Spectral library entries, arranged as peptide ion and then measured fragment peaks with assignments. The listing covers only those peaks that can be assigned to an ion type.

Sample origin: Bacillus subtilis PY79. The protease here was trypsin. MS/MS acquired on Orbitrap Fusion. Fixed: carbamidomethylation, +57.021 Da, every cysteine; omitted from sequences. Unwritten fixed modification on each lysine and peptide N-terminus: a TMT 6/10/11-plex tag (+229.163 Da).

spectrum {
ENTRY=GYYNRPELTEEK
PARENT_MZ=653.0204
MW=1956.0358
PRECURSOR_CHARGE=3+
         M/Z    Rel. Int.          Ion
     136.076           16   immonium Y
     230.171           61      tag ion
     287.192            6           b1
     376.276           47           y1
     416.235            6     y5-NH3++
     422.261            4           a2
     450.256           11           b2
     505.320           12           y2
     613.320           11           b3
     616.354            3       y3-H2O
     634.363            9           y3
     726.872            4        b10++
     727.362            9           b4
     735.410           16           y4
     848.494           11           y5
     855.468            4           a5
     866.437           17       b5-NH3
     883.464            7           b5
     977.535            3           y6
    1074.589           18           y7
    1081.565            5           a7
    1092.532            9       b7-NH3
    1109.554           11           b7
    1507.803            4          y10
    1553.778            5          a11
    1581.779            6          b11
    1670.869            4          y11
    1957.046          100       parent
}
Assignment confidence: 0.99

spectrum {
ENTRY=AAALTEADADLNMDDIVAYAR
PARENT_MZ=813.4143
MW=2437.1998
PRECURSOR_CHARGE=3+
         M/Z    Rel. Int.          Ion
     102.055           19   immonium E
     136.076           52   immonium Y
     159.077            9 internal-AD-CO
     175.119           42           y1
     187.072           18  internal-AD
     201.124           15 internal-DL-CO
     203.103            6 internal-TE-CO
     207.113            6 internal-AY-CO
     213.088           10 internal-TE-H2O
     228.135            8  internal-LN
     229.119           11  internal-DL
     230.171           83      tag ion
     231.098           12  internal-TE
     235.108            6  internal-AY
     246.157           16           y2
     258.109            7 internal-ADA
     273.213            6           a1
     301.208           12           b1
     302.099           10 internal-DAD
     362.103            7 internal-MDD
     372.245           23           b2
     373.136            7 internal-ADAD
     392.194            6       y3-NH3
     409.221           18           y3
     415.289            6           a3
     417.163            8 internal-TEAD
     443.283           80           b3
     463.232            6       y4-NH3
     476.146            7 internal-NMDD
     480.258           31           y4
     528.372            7           a4
     556.367          100           b4
     579.327           27           y5
     639.405           96       b5-H2O
     657.415           61           b5
     692.411           52           y6
     758.464            8           a6
     768.447           54       b6-H2O
     786.458           68           b6
     807.438           43           y7
     857.495           18           b7
     922.464           47           y8
     954.514            8       b8-H2O
     972.521           47           b8
    1043.557            8           b9
    1053.505           40           y9
    1150.522           18      y10-NH3
    1158.586           57          b10
    1167.547           55          y10
    1280.631           14          y11
    1395.657           10          y12
}
Assignment confidence: 0.90